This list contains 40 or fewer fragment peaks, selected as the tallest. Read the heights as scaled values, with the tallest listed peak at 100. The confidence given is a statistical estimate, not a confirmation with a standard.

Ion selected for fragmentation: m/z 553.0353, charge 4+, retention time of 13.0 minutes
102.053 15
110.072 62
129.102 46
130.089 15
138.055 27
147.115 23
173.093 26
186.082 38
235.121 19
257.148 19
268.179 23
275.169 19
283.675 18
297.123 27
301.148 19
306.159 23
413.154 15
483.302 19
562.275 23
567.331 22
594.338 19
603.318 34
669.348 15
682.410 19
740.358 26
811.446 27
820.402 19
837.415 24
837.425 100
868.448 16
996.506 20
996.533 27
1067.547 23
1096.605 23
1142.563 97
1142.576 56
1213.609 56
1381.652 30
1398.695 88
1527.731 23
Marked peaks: [(837.425, "y7"), (1398.695, "y13"), (110.072, "Imm-H"), (1142.576, "y10"), (1213.609, "y11"), (129.102, "y1-H2O"), (603.318, "y5"), (1381.652, "y13-NH3"), (811.446, "b7"), (996.533, "b9"), (740.358, "y6"), (268.179, "b2-NH3"), (1527.731, "y14"), (147.115, "y1"), (306.159, "int PAH"), (1067.547, "b10"), (235.121, "int HP"), (275.169, "y2"), (483.302, "b4"), (594.338, "b5-NH3"), (682.410, "b6"), (820.402, "y7-NH3"), (868.448, "b8"), (130.089, "y1-NH3")]
Interpretation: KRPTQAEGQAPAHPHAEQQK 0.99
Error: -1.2 ppm
Backbone bonds with an ion: 11 of 19
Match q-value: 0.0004
Stretches of unproven order: K1-T4, Q5-A6, P11-H13, A16-Q18

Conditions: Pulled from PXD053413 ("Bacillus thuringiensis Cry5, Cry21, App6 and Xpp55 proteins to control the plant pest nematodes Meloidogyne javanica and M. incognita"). The origin of the sample is Bacillus thuringiensis. The peptides result from digestion with trypsin. MS instrument: TripleTOF 6600.